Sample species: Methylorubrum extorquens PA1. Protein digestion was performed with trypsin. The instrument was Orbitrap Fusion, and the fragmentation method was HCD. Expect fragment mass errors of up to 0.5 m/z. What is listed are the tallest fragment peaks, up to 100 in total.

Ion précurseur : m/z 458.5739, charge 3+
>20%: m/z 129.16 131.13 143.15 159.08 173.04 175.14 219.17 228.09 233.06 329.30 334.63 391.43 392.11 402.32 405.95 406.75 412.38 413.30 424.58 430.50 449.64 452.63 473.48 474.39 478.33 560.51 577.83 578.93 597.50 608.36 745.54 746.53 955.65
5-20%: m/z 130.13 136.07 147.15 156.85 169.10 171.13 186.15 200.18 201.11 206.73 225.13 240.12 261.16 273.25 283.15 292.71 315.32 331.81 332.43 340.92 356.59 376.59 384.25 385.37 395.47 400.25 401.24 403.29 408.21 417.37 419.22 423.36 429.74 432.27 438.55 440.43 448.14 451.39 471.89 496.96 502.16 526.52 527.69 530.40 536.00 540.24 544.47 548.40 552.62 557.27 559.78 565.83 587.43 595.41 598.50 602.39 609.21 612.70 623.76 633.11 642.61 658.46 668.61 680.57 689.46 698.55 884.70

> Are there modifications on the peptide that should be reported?
No, nothing to report.

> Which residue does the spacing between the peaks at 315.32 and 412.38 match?
Difference 97.06, in line with proline (P) (residue mass 97.05).

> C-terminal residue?
Lysine, i.e. K.

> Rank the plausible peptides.
  SAPYASEAGKPPAK [0.99]

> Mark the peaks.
{"y1": 147.15, "y3": 315.32, "y4": 412.38, "y5": 540.24, "y6": 597.50, "y10": 955.65, "y10++": 478.33, "y11++": 559.78, "y12++": 608.36, "y12+++": 405.95, "b2": 159.08, "b4": 419.22, "b11++": 530.40, "b12++": 578.93, "y1-H2O": 129.16, "a2": 131.13, "a3": 228.09, "precursor-H2O+++": 452.63, "imm. Y": 136.07}

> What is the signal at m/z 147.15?
The peak at m/z 147.15 belongs to y1, i.e. the last residue (K), charge 1+.

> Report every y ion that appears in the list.
y1, y3, y4, y5, y6, y10, y11 and y12.

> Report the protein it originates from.
DUF1902 domain-containing protein (TK0001_5674, A0A2N9AY57), residues 2 to 15.

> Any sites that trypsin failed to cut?
It has none.